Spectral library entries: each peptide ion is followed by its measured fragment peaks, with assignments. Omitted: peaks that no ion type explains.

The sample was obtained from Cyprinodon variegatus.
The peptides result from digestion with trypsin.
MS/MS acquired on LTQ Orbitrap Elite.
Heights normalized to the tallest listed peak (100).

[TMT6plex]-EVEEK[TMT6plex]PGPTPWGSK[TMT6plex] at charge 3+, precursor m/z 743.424
230.170 100 tag ion
331.218 10 a1
359.213 21 b1
376.276 12 y1
458.280 8 b2
463.308 11 y2
520.330 26 y3
587.323 12 b3
706.408 16 y4
716.366 21 b4
803.461 56 y5
1045.625 30 a5
1058.582 9 y8
1073.628 27 b5
1155.635 31 y9
1227.696 33 b7
1397.805 23 a9
1407.781 7 b9-H2O
1425.796 11 b9
2228.253 19 precursor
Confidence in the match: very high, 99%

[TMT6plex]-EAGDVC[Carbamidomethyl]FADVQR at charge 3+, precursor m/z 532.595
120.081 32 Imm-F
133.043 24 Imm-C(cam)
175.119 17 y1
230.171 10 tag ion
286.151 7 y2-NH3
303.177 5 y2
331.218 5 a1
334.140 7 int FAD
359.213 9 b1
402.244 14 y3
430.249 5 b2
487.271 10 b3
517.272 13 y4
588.309 22 y5
602.298 100 b4
701.367 16 b5
735.378 18 y6
895.405 7 y7
Confidence in the match: very high, 99%

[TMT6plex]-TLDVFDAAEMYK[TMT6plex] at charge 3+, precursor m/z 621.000
120.081 46 Imm-F
136.076 13 Imm-Y
201.087 8 int AE
230.170 21 tag ion
263.103 18 int FD
331.218 9 b1
376.275 31 y1
539.337 39 y2
559.329 100 b3
630.406 6 a4
658.398 75 b4
670.381 26 y3
805.462 11 b5
920.492 59 b6
Confidence in the match: very high, 99%

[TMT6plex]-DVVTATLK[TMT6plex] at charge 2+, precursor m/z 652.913
230.170 95 tag ion
345.197 100 b1
376.276 48 y1
416.271 47 a2
444.266 58 b2
489.360 25 y2
515.338 12 a3
543.333 50 b3
590.407 27 y3
626.371 9 b4-H2O
644.380 33 b4
661.445 20 y4
697.406 8 b5-H2O
715.418 25 b5
762.492 33 y5
798.457 10 b6-H2O
816.467 27 b6
861.560 19 y6
960.627 8 y7
1304.817 78 precursor
Confidence in the match: very high, 99%

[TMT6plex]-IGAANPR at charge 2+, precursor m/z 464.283
112.087 12 Imm-R-NH3
158.092 26 y1-NH3
175.119 63 y1
229.130 16 y4^2
230.170 100 tag ion
255.145 61 y2-NH3
272.172 23 y2
369.188 13 y3-NH3
400.276 13 b2
471.313 41 b3
542.350 31 b4
585.310 30 y6
628.397 11 a5
656.392 29 b5
927.556 69 precursor
Confidence in the match: very high, 99%